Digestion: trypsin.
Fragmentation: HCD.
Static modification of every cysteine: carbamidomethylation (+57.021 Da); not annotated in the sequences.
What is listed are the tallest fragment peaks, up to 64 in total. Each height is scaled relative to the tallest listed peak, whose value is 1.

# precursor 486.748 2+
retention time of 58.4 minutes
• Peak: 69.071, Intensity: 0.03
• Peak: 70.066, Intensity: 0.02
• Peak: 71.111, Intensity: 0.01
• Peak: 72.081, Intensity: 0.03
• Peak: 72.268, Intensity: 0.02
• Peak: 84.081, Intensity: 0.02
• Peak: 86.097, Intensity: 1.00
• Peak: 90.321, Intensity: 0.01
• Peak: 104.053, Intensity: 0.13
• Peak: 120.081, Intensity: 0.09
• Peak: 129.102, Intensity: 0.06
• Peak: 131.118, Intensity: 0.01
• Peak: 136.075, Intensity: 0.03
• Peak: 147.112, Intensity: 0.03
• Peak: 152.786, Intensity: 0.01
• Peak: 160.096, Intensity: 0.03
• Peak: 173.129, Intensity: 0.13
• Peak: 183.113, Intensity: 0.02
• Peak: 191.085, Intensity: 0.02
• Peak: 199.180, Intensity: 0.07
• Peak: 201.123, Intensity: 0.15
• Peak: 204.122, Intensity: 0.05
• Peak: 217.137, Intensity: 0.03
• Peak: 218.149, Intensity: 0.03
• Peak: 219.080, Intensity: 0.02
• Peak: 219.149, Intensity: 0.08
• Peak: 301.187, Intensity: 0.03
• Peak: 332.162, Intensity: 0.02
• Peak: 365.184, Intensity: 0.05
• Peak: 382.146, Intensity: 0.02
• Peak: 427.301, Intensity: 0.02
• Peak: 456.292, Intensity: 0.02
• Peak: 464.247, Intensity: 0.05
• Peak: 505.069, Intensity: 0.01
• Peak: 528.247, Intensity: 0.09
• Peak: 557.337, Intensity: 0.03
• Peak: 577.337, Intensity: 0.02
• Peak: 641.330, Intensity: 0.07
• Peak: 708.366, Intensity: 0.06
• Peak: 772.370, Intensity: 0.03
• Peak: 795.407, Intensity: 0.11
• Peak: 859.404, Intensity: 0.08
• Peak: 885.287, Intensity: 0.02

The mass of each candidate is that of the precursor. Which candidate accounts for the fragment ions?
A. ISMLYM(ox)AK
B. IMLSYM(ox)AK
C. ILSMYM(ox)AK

The answer is A, ISMLYM(ox)AK.

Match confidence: confident
Peak labels:
- Imm-L/I, 86.097
- b2, 201.123
- a2, 173.129
- Imm-M, 104.053
- y7-CH4SO, 795.407
- y4, 528.247
- y7, 859.404
- y5, 641.330
- y1-H2O, 129.102
- y4-CH4SO, 464.247
- y3, 365.184
- y2, 218.149
- y6, 772.370
- y3-CH4SO, 301.187
- Imm-Y, 136.075
- y1, 147.112
- y5-CH4SO, 577.337
- Imm-K-NH3, 84.081
- b3, 332.162
- SM-CO internal, 191.085
- b2-H2O, 183.113
- SM internal, 219.080